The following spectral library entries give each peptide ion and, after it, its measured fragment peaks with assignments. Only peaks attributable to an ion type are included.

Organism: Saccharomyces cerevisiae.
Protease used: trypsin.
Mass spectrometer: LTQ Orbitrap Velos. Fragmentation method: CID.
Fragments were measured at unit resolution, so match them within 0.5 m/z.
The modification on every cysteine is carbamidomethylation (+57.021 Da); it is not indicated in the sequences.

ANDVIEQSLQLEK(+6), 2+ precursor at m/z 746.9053
301.29 <43.5%> <b3>
395.23 <47.3%> <y3>
400.35 <30.6%> <b4>
505.46 <29.8%> <y4-H2O>
513.35 <56.0%> <b5>
523.39 <41.4%> <y4>
636.54 <43.9%> <y5>
851.61 <68.7%> <y7>
852.52 <40.3%> <y7+i>
970.67 <30.4%> <b9>
980.68 <100.0%> <y8>
981.82 <54.7%> <y8+i>
1093.82 <96.7%> <y9>
1098.76 <33.5%> <b10>
Certainty: 90%

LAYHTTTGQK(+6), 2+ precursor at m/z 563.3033
185.14 <12.6%> <b2>
321.33 <12.1%> <y6^2 or y3-NH3>
330.36 <9.8%> <b3-H2O>
338.41 <13.7%> <y3>
439.43 <11.1%> <y4>
457.38 <19.7%> <a4>
462.50 <98.0%> <y8-H2O^2>
471.43 <100.0%> <y8^2>
485.28 <13.8%> <b4>
506.90 <45.1%> <y9^2>
586.42 <7.9%> <b5>
623.48 <9.1%> <y6-H2O>
641.45 <99.5%> <y6>
642.43 <17.8%> <y6+i>
669.51 <9.4%> <b6-H2O>
760.54 <21.8%> <y7-H2O or a7>
778.54 <47.8%> <y7>
779.51 <11.5%> <y7+i>
941.60 <21.9%> <y8>
973.70 <8.8%> <b9>
Certainty: 99%

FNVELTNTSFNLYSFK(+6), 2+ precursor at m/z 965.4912
300.33 <7.5%> <y2>
361.31 <9.1%> <b3>
387.29 <23.6%> <y3>
490.28 <15.5%> <b4>
550.36 <36.8%> <y4>
586.42 <13.6%> <b5-NH3>
603.38 <20.3%> <b5>
663.45 <16.0%> <y5>
686.40 <22.9%> <b6-H2O>
704.48 <14.9%> <b6>
776.62 <7.2%> <y13-H2O^2>
777.67 <40.5%> <y6>
778.60 <9.1%> <y6+i>
818.40 <9.2%> <b7>
901.62 <8.8%> <b8-H2O>
902.58 <8.9%> <b8-NH3>
919.66 <21.3%> <b8>
924.66 <50.4%> <y7>
925.52 <11.1%> <y7+i>
988.66 <9.1%> <b9-H2O>
1011.68 <91.8%> <y8>
1012.64 <20.5%> <y8+i>
1094.73 <8.2%> <y9-H2O>
1112.74 <69.7%> <y9>
1113.70 <16.8%> <y9+i>
1135.59 <7.8%> <b10-H2O>
1208.63 <17.1%> <y10-H2O>
1209.68 <26.7%> <y10-NH3>
1210.70 <7.8%> <y10-NH3+i>
1226.75 <78.7%> <y10>
1227.77 <18.3%> <y10+i>
1267.69 <8.3%> <b11>
1309.74 <20.9%> <y11-H2O>
1327.79 <100.0%> <y11>
1328.72 <29.9%> <y11+i>
1380.77 <29.1%> <b12>
1381.78 <16.0%> <b12+i>
1422.81 <10.5%> <y12-H2O>
1423.81 <13.4%> <y12-NH3>
1440.86 <48.0%> <y12>
1441.80 <19.9%> <y12+i>
1526.92 <14.1%> <b13-NH3>
1527.85 <7.5%> <b13-NH3+i>
1543.94 <17.7%> <b13>
1552.93 <10.0%> <y13-NH3>
1569.87 <35.0%> <y13>
1570.87 <12.6%> <y13+i>
Certainty: 99%

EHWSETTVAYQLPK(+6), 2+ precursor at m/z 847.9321
249.24 <12.6%> <b2-H2O>
250.33 <16.9%> <y2>
267.24 <28.5%> <b2>
363.39 <32.1%> <y3>
435.29 <24.2%> <b3-H2O>
453.34 <39.6%> <b3>
454.46 <12.3%> <b3+i>
491.50 <27.4%> <y4>
522.36 <28.4%> <b4-H2O>
540.33 <23.8%> <b4>
651.43 <45.7%> <b5-H2O>
654.57 <45.4%> <y5>
725.58 <100.0%> <y6>
726.53 <25.5%> <y6+i>
752.51 <19.9%> <b6-H2O>
783.85 <16.7%> <y13^2>
925.74 <35.2%> <y8>
926.76 <19.0%> <y8+i>
970.61 <16.9%> <b8>
1023.71 <25.2%> <b9-H2O>
1026.76 <70.5%> <y9>
1027.83 <34.6%> <y9+i>
1041.65 <16.8%> <b9>
1155.85 <32.6%> <y10>
1156.82 <22.4%> <y10+i>
1242.91 <67.4%> <y11>
1243.87 <26.9%> <y11+i>
1428.94 <60.2%> <y12>
1429.89 <37.3%> <y12+i>
Certainty: 90%

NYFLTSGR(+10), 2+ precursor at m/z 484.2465
250.15 <84.7%> <a2>
261.15 <12.2%> <b2-NH3>
278.20 <55.5%> <b2>
425.33 <49.5%> <b3>
430.40 <45.3%> <y4>
538.35 <14.8%> <b4>
543.31 <48.4%> <y5>
690.46 <100.0%> <y6>
691.51 <34.3%> <y6+i>
Certainty: 98%